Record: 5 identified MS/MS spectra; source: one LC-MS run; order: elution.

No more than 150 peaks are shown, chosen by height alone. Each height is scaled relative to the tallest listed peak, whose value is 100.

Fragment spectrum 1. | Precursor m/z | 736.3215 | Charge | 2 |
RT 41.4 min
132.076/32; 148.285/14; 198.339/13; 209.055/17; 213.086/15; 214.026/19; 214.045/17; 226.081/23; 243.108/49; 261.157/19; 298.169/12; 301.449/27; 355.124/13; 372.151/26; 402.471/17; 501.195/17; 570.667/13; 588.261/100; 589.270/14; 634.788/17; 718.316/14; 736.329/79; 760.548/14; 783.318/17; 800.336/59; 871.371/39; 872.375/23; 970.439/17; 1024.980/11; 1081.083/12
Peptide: NQEEVAPDPDDNK via the M+1 peak
Assignment confidence: very high, 99%
PTMs: none | Backbone bonds with an ion: 7 of 12
Fragment matches: 213.086: internal PD; 226.081: b2-NH3; 243.108: b2; 261.157: y2; 355.124: b3-NH3; 372.151: b3; 501.195: b4; 588.261: y5; 589.270: y5 M+1; 783.318: y7-NH3; 800.336: y7; 871.371: y8; 872.375: y8 M+1; 970.439: y9

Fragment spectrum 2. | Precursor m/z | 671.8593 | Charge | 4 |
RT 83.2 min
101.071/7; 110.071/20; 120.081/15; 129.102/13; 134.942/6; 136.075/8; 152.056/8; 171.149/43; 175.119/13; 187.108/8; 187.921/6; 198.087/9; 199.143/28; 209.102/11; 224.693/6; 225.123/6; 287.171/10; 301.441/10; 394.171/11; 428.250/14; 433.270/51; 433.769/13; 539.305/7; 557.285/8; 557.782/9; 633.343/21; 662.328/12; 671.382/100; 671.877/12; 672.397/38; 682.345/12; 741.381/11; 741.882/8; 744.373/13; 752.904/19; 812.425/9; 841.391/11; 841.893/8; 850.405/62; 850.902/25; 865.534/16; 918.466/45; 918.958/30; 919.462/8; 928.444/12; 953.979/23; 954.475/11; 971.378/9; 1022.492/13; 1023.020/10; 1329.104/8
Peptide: VVLSLQHAPDAASESTPDPQRVPLR via the M+1 peak
Assignment confidence: high, 90%
PTMs: none | Backbone bonds with an ion: 10 of 24
Fragment matches: 101.071: immonium Q; 110.071: immonium H; 171.149: a2; 175.119: y1; 199.143: b2; 209.102: internal HA; 433.270: y7 2+; 433.769: y7 2+ M+1; 539.305: y9 2+; 633.343: y11 2+; 741.381: y13 2+; 741.882: y13 2+ M+1; 744.373: b15-H2O 2+; 812.425: y15 2+; 865.534: y7; 918.466: y17 2+; 953.979: y18 2+; 954.475: y18 2+ M+1; 1022.492: b20 2+

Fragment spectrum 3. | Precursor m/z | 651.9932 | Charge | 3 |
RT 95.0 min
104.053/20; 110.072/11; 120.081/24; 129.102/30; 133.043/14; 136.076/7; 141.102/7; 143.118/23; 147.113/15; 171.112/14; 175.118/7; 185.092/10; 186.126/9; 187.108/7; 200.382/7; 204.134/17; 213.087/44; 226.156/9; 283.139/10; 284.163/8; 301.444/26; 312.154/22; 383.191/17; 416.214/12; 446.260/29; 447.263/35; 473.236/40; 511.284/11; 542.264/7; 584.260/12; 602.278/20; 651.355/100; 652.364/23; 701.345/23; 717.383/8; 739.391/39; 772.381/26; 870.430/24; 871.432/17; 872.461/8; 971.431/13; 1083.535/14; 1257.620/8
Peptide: GPKLDVEMPDVAVEGPDGK via the M+1 peak
Assignment confidence: very high, 99%
PTMs: none | Backbone bonds with an ion: 10 of 18
Fragment matches: 104.053: immonium M; 129.102: y1-H2O; 143.118: internal VA-CO; 147.113: y1; 171.112: internal VA; 185.092: internal PD-CO; 187.108: y2-NH3; 204.134: y2; 213.087: internal PD; 226.156: internal PK; 312.154: internal PDV; 383.191: internal PDVA; 416.214: y4; 473.236: y5; 511.284: b5; 542.264: y11 2+; 584.260: y6-H2O; 602.278: y6; 701.345: y7; 739.391: b7; 772.381: y8; 870.430: b8; 871.432: b8 M+1; 1083.535: y11

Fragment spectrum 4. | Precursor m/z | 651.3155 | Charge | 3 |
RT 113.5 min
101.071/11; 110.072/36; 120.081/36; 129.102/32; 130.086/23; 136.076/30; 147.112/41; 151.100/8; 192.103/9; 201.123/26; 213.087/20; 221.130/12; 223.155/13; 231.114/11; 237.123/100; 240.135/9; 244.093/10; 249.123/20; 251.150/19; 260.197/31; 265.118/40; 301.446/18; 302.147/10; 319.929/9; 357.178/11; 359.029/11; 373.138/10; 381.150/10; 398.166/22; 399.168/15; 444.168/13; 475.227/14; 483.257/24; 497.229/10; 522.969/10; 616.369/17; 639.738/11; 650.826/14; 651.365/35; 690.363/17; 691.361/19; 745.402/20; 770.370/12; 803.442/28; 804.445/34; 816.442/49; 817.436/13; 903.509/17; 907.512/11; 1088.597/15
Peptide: TYYTFDSGTVAENEILK via the M+1 peak
Assignment confidence: high, 90%
PTMs: none | Backbone bonds with an ion: 6 of 16
Fragment matches: 120.081: immonium F; 129.102: y1-H2O; 130.086: y1-NH3; 136.076: immonium Y; 147.112: y1; 237.123: a2; 260.197: y2; 265.118: b2; 357.178: internal NEI; 373.138: internal ENE; 444.168: internal AENE; 616.369: y5; 745.402: y6; 816.442: y7

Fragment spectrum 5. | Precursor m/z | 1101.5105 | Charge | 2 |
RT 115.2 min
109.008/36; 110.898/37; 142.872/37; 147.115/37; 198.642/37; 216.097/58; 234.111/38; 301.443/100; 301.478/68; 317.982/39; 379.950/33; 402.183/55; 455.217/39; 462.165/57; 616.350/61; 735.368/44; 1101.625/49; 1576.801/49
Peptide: NTMDYPLEDAFC(cam)KPQLMK via the M+1 peak
Assignment confidence: high, 90%
PTMs: carbamidomethylation on C12 | Backbone bonds with an ion: 5 of 17
Fragment matches: 147.115: y1; 216.097: b2; 455.217: internal PLED; 462.165: b4; 616.350: y5; 1576.801: y13

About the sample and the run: The biological source of the sample is Sus scrofa domesticus. The proteins underwent trypsin digestion. Instrument: Q Exactive HF, HCD.